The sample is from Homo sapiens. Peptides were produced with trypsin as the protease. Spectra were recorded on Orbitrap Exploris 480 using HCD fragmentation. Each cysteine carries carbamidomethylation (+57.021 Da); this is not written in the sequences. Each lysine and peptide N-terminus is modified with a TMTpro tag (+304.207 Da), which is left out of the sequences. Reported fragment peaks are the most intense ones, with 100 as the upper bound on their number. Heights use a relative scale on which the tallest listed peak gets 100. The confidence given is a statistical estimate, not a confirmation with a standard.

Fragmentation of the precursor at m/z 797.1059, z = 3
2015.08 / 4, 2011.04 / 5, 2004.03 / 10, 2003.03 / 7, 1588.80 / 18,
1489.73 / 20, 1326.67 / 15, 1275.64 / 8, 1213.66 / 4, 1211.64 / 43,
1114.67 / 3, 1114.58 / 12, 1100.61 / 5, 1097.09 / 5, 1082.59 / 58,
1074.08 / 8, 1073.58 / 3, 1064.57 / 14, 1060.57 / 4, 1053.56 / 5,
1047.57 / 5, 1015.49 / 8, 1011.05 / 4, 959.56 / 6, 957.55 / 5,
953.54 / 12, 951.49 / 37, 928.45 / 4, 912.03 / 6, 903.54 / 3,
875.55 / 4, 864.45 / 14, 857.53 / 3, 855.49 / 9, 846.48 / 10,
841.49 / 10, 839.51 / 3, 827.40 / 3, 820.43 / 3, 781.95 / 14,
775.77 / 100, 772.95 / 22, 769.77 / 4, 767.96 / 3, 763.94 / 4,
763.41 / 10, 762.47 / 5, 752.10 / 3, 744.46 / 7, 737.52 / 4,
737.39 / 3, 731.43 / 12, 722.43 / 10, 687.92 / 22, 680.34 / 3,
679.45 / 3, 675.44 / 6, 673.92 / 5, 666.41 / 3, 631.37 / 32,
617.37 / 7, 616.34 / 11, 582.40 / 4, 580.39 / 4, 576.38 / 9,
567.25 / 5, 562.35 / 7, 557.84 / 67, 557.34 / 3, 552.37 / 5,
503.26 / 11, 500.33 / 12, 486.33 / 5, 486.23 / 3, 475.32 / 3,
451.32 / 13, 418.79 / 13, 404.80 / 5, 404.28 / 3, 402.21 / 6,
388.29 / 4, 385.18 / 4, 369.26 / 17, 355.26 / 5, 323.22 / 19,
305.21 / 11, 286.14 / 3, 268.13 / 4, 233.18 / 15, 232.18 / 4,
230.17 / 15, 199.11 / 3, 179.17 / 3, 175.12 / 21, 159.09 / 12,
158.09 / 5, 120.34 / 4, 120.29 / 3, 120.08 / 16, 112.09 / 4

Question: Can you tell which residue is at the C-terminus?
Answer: Arginine, R.

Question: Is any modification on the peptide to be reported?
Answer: The answer is yes: oxidation on M14.

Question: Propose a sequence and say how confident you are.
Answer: KVYDFLSTFITSGM[Oxidation]R - 99%

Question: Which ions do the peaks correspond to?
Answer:
175.12,y1
567.25,y5
680.34,y6
827.40,y7
928.45,y8
1015.49,y9
1275.64,y11
737.52,b1
369.26,b1++
418.79,b2++
500.33,b3++
1114.67,b4
557.84,b4++
631.37,b5++
687.92,b6++
731.43,b7++
781.95,b8++
855.49,b9++
912.03,b10++
158.09,y1-NH3
402.21,y4-CH4SO
503.26,y5-CH4SO
616.34,y6-CH4SO
763.41,y7-CH4SO
864.45,y8-CH4SO
951.49,y9-CH4SO
1064.57,y10-CH4SO
1211.64,y11-CH4SO
1326.67,y12-CH4SO
1489.73,y13-CH4SO
1588.80,y14-CH4SO
722.43,b7-H2O++
772.95,b8-H2O++
846.48,b9-H2O++
953.54,b11-H2O++
775.77,precursor-CH4SO+++
112.09,imm. R-NH3
120.08,imm. F
305.21,tag ion

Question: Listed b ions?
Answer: b1, b2, b3, b4, b5, b6, b7, b8, b9 and b10.

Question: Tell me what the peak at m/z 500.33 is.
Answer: The annotation at m/z 500.33 is b3++, which stands for the first 3 residues (KVY), charge 2+.

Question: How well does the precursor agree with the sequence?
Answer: Compared with the calculated m/z (797.1076), the error amounts to -2.1 ppm.